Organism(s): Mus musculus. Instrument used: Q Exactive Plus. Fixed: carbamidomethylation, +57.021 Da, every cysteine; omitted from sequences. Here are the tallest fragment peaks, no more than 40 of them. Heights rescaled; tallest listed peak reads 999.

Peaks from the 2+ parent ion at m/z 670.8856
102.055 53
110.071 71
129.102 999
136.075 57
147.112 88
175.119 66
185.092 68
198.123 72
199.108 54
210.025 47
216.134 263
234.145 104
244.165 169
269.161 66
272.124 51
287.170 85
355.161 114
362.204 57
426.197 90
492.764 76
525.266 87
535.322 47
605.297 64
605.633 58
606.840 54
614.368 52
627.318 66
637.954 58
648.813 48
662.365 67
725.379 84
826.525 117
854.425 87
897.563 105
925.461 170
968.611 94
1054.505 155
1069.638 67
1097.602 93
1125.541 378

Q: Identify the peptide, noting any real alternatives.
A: [Acetyl]-AASTAAGKQRIPK
Est. probability: 0.99
Also possible: none

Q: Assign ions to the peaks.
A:
  129.102 y1-H2O
  147.112 y1
  185.092 b2
  244.165 y2
  272.124 b3
  355.161 b4-H2O
  426.197 b5-H2O
  492.764 b10++
  535.322 y10++
  662.365 parent-NH3++
  826.525 y7
  897.563 y8
  1069.638 y10
  1097.602 b11

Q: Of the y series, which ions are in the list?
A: y1, y2, y7, y8 and y10.